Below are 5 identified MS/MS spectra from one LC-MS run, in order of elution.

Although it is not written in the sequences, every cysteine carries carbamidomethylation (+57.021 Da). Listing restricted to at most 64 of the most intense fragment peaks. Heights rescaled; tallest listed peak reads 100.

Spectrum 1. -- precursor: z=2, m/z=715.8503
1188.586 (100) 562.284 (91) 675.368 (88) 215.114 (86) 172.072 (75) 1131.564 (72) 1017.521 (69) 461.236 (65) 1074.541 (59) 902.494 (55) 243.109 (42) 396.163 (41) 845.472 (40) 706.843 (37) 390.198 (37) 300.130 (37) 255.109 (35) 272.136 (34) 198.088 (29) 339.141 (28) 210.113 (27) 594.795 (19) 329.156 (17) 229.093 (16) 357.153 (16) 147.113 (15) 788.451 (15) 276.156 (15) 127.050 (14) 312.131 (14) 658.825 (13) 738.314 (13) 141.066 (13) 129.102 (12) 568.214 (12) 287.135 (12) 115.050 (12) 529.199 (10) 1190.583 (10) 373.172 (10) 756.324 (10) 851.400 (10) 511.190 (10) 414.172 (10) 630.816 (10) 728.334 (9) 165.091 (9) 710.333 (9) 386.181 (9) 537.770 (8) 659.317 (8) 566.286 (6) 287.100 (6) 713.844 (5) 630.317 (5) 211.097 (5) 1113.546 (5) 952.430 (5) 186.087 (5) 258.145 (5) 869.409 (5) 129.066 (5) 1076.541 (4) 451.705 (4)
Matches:
1. GGGAGGGDGGILTANEK [0.99]
Molecular formula: C57H95N19O24
Intensity explained: 86%
Protein match: Keratin, type I cytoskeletal 9 (KRT9, P35527)
Order not fixed by the main ion series: none
What each peak is: 147.113 is y1, 276.156 is y2, 390.198 is y3, 461.236 is y4, 562.284 is y5, 675.368 is y6, 788.451 is y7, 845.472 is y8, 902.494 is y9, 1017.521 is y10, 1074.541 is y11, 537.770 is y11++, 1131.564 is y12, 566.286 is y12++, 1188.586 is y13, 594.795 is y13++, 630.317 is y14++, 658.825 is y15++, 115.050 is b2, 172.072 is b3, 243.109 is b4, 300.130 is b5, 357.153 is b6, 414.172 is b7, 529.199 is b8, 756.324 is b11, 869.409 is b12, 129.102 is y1-H2O, 258.145 is y2-H2O, 373.172 is y3-NH3, 1113.546 is y12-H2O, 339.141 is b6-H2O, 396.163 is b7-H2O, 511.190 is b8-H2O, 568.214 is b9-H2O, 738.314 is b11-H2O, 851.400 is b12-H2O, 215.114 is a4, 272.136 is a5, 329.156 is a6, 386.181 is a7, 728.334 is a11, 706.843 is precursor-H2O++, 129.066 is internal GA, 186.087 is internal AN, 287.100 is internal GGGD, 287.135 is internal TAN

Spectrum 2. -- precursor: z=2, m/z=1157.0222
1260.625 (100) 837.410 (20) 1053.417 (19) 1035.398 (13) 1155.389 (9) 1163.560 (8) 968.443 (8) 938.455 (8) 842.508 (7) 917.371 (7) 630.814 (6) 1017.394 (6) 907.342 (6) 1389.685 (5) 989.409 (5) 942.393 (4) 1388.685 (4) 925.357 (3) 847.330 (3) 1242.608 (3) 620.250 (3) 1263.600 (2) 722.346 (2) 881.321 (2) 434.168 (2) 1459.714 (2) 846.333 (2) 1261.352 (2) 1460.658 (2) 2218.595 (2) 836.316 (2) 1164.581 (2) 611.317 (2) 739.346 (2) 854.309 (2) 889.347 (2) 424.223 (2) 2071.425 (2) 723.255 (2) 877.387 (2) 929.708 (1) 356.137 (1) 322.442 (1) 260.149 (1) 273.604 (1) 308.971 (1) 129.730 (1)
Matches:
1. TAGTSSDSM(+15.99)AQPPQTPETSTFR [0.90]
Molecular formula: C94H149N27O39S
Intensity explained: 72%
Protein match: Receptor-interacting serine/threonine-protein kinase 3 (RIPK3, Q9Y572)
Order not fixed by the main ion series: T1-D7, S8-M9, P13-Q14, P16-E17, T18-R22
What each peak is: 611.317 is y5, 837.410 is y7, 938.455 is y8, 1163.560 is y10, 1260.625 is y11, 630.814 is y11++, 1388.685 is y12, 1459.714 is y13, 620.250 is b7, 854.309 is b9, 925.357 is b10, 1053.417 is b11, 722.346 is y6-H2O, 1242.608 is y11-H2O, 836.316 is b9-H2O, 907.342 is b10-H2O, 1035.398 is b11-H2O, 434.168 is internal SM(+15.99)AQ, 1389.685 is y12 iso1

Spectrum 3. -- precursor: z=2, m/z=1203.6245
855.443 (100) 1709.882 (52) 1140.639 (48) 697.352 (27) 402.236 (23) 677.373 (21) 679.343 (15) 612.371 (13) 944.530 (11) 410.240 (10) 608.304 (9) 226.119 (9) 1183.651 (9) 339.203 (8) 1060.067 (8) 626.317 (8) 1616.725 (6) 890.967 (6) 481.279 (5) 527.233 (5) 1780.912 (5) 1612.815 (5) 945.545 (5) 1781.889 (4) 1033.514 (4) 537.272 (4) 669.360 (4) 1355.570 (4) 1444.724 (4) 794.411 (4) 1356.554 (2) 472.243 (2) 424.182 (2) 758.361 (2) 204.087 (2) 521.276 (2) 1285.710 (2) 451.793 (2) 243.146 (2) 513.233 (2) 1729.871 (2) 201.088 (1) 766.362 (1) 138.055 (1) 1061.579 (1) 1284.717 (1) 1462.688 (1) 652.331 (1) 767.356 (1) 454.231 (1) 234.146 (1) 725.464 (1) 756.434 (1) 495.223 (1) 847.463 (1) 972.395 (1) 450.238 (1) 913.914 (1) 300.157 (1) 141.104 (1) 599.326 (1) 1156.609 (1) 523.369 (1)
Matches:
1. ASEPQLAPPACTPAAPAVPGPPGPR [0.90]
Molecular formula: C106H168N30O32S
Intensity explained: 68%
Protein match: Serine/threonine-protein kinase PAK 4 (PAK4, O96013)
Order not fixed by the main ion series: A1-E3, P4-Q5, P9-A10, P13-A15, A17-V18, P19-R25
What each peak is: 677.373 is y7, 847.463 is y9, 944.530 is y10, 1183.651 is y13, 1284.717 is y14, 1444.724 is y15, 1612.815 is y17, 1709.882 is y18, 855.443 is y18++, 1780.912 is y19, 890.967 is y19++, 1060.067 is y22++, 513.233 is b5, 626.317 is b6, 697.352 is b7, 794.411 is b8, 1462.688 is b15, 1729.871 is b18, 495.223 is b5-H2O, 608.304 is b6-H2O, 679.343 is b7-H2O, 669.360 is a7, 226.119 is internal PQ, 339.203 is internal PQL, 410.240 is internal PQLA, 527.233 is internal PPACT, 1285.710 is y14 iso1

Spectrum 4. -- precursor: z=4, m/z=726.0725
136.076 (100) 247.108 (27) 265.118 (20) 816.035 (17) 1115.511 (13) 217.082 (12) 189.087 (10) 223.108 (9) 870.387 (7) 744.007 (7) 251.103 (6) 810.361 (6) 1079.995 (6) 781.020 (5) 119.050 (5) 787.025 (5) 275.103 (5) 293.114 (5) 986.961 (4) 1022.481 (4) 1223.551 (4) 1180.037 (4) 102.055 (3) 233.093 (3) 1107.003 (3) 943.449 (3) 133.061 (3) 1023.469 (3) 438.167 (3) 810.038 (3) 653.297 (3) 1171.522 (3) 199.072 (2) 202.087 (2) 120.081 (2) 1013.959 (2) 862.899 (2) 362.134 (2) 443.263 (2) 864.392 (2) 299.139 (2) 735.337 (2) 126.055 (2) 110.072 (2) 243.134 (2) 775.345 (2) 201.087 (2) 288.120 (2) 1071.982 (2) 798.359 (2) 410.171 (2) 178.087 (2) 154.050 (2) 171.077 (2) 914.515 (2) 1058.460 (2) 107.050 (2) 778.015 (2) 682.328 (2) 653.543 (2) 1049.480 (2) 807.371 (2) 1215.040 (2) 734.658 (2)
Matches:
1. EYYSEADASHCIQQILEAVLHCHQ [0.90]
Molecular formula: C124H185N35O42S2
Intensity explained: 58%
Order not fixed by the main ion series: E1-Y2, H10-E17, A18-Q24
What each peak is: 864.392 is y7, 943.449 is y15++, 986.961 is y16++, 1022.481 is y17++, 1079.995 is y18++, 1115.511 is y19++, 744.007 is y19+++, 1180.037 is y20++, 787.025 is y20+++, 1223.551 is y21++, 816.035 is y21+++, 870.387 is y22+++, 1013.959 is y17-NH3++, 1107.003 is y19-NH3++, 1171.522 is y20-NH3++, 1215.040 is y21-NH3++, 275.103 is b2-H2O, 102.055 is a1, 265.118 is a2, 110.072 is immonium H, 136.076 is immonium Y

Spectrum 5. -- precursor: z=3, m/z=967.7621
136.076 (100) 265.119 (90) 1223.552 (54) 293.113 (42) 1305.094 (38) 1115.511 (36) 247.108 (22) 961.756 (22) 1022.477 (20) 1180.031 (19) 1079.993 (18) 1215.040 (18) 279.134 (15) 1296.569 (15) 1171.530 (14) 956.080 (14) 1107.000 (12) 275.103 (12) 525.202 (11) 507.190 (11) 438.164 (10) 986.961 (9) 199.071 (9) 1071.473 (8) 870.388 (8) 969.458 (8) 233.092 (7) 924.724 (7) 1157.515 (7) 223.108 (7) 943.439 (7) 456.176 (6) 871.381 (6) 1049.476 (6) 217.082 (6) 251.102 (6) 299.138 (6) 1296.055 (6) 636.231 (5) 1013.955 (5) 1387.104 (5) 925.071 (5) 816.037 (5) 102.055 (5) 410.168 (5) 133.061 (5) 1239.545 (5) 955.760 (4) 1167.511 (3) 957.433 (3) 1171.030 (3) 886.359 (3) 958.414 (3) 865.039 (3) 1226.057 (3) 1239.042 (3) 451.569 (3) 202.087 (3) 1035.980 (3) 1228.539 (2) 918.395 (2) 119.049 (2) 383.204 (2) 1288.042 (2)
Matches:
1. EYYSEADASHCIQQILEAVLHCHQ [0.90]
Molecular formula: C124H185N35O42S2
Intensity explained: 74%
Order not fixed by the main ion series: E1-Y2, H10-Q24
What each peak is: 943.439 is y15++, 986.961 is y16++, 1022.477 is y17++, 1079.993 is y18++, 1115.511 is y19++, 1180.031 is y20++, 1223.552 is y21++, 816.037 is y21+++, 1305.094 is y22++, 870.388 is y22+++, 293.113 is b2, 456.176 is b3, 1013.955 is y17-NH3++, 1071.473 is y18-NH3++, 1107.000 is y19-NH3++, 1171.030 is y20-H2O++, 1171.530 is y20-NH3++, 1215.040 is y21-NH3++, 1296.055 is y22-H2O++, 1296.569 is y22-NH3++, 275.103 is b2-H2O, 438.164 is b3-H2O, 525.202 is b4-H2O, 102.055 is a1, 265.119 is a2, 961.756 is precursor-H2O+++, 136.076 is immonium Y

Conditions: Origin (species): Homo sapiens. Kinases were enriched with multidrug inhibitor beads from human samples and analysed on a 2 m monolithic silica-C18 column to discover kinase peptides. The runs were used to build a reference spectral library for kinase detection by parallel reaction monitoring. Experimental condition: extract: multidrug inhibitor bead kinase enrichment; method: 2 m monolithic silica-C18 column, Q Exactive. How were the ions fragmented? By HCD.